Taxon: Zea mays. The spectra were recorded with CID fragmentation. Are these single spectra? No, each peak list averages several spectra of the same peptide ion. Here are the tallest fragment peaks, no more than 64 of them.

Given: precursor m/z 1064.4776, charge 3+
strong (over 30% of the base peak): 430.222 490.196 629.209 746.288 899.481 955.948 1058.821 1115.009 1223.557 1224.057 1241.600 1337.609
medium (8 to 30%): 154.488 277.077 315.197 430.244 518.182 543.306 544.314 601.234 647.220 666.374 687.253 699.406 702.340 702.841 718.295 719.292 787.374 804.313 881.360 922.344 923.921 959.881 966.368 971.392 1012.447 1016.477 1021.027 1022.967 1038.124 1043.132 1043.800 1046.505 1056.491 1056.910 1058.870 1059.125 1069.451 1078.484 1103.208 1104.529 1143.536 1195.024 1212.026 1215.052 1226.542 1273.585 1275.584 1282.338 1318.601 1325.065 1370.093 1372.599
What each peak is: 315.197 -> y3 | 430.222 -> y4 | 543.306 -> y5 | 699.406 -> y7 | 899.481 -> y9 | 1046.505 -> y10 | 1056.491 -> y19^2 | 1195.024 -> y21^2 | 1223.557 -> y22^2 | 1337.609 -> y24^2 | 518.182 -> b4 | 647.220 -> b5 | 746.288 -> b6 | 966.368 -> b8 | 959.881 -> b16^2 | 1325.065 -> b23^2 | 1012.447 -> y18-NH3^2 | 1104.529 -> y20-H2O^2 | 1215.052 -> y22-NH3^2 | 629.209 -> b5-H2O | 1372.599 -> b24-H2O^2 | 718.295 -> a6 | 1043.132 -> parent-CH4SO^3 | 277.077 -> internal M(ox)E | 1224.057 -> y22^2+i
Possible identities:
* ESDWEVGYNAMTDKYENLM(ox)EAGVIDPAK 0.90
Calculated monoisotopic mass: 3190.4111 Da | Share of listed intensity explained: 50%